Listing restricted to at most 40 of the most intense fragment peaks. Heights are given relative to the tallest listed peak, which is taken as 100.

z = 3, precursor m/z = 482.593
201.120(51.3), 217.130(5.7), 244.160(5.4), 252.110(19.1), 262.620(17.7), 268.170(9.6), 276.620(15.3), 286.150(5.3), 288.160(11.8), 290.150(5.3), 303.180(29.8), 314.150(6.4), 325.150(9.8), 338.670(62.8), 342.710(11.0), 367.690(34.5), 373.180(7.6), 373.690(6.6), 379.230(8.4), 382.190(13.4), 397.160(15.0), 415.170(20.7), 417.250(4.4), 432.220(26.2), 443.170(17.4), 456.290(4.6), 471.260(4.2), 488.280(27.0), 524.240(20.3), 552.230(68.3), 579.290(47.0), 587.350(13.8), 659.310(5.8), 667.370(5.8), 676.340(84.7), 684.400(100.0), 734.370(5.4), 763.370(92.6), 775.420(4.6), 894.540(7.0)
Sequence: HNYHPLPVALER
Certainty: confident
Calculated mass: 1444.7575 Da
Bonds covered: 8 of 11
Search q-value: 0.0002
Peptide ends: one end was not made by the enzyme
Order taken from the database: H1-N2, L10-R12
Annotated peaks:
- y3, 417.250
- y4, 488.280
- y5, 587.350
- y6, 684.400
- y6²⁺, 342.710
- y8, 894.540
- b2, 252.110
- b3, 415.170
- b4, 552.230
- b4²⁺, 276.620
- b5²⁺, 325.150
- y2-H2O, 286.150
- y4-NH3, 471.260
- y6-NH3, 667.370
- b3-H2O, 397.160
- b6-NH3²⁺, 373.180
- a4, 524.240

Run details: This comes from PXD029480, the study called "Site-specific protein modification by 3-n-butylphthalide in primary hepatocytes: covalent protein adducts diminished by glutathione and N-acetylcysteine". The sample is from Rattus norvegicus. Digestion protease: trypsin. Data acquired on Q Exactive HF-X.